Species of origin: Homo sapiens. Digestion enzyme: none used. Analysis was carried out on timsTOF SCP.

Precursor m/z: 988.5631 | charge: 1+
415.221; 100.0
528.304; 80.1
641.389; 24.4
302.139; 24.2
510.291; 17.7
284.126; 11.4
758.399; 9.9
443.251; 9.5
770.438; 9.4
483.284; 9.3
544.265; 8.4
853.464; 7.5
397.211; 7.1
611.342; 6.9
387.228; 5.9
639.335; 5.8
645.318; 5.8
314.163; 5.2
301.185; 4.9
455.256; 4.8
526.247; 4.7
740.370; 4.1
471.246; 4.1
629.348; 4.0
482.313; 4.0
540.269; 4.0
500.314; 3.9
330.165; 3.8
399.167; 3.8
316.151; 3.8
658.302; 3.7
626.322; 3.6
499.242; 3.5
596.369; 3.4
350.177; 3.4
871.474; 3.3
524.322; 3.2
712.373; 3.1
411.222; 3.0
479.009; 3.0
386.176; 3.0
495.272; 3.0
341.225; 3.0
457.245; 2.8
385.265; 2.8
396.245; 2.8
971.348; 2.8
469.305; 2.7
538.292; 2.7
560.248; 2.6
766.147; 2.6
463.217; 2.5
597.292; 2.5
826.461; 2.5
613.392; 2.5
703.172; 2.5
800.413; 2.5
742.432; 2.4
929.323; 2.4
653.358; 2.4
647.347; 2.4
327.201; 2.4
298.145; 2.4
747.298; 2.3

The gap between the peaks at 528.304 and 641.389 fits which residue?
A residue mass of 113.084, that of leucine or isoleucine (L/I), matches the observed gap of 113.085.

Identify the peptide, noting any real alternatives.
1) DSVLIIETV (0.99)

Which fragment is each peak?
302.139 [b3] | 415.221 [b4] | 528.304 [b5] | 641.389 [b6] | 770.438 [b7] | 871.474 [b8] | 330.165 [y3-H2O] | 443.251 [y4-H2O] | 397.211 [b4-H2O] | 510.291 [b5-H2O] | 853.464 [b8-H2O] | 387.228 [a4] | 500.314 [a5] | 613.392 [a6] | 742.432 [a7] | 469.305 [LIIE internal]